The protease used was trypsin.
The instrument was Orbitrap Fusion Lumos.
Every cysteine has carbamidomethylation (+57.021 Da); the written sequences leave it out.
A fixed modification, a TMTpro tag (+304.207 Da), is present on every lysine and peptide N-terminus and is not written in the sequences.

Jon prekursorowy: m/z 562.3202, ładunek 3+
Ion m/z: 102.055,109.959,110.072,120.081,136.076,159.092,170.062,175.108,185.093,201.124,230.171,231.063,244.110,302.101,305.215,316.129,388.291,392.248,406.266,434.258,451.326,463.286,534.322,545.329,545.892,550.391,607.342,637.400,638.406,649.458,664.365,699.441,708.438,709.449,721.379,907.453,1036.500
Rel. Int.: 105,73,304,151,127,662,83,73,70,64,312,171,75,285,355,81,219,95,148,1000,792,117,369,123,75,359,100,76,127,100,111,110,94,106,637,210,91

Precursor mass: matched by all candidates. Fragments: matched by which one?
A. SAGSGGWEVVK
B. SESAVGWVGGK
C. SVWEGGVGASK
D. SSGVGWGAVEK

It is A, SAGSGGWEVVK. b and y ions that find a matching peak: 10 for A, 2 for B, 2 for C and 2 for D.

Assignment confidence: good
Ions assigned:
102.055,immonium E
159.092,immonium W
244.110,internal GW
305.215,intact tag
316.129,internal WE
392.248,b1
451.326,y1
463.286,b2
550.391,y2
607.342,b4
649.458,y3
664.365,b5
721.379,b6
907.453,b7
1036.500,b8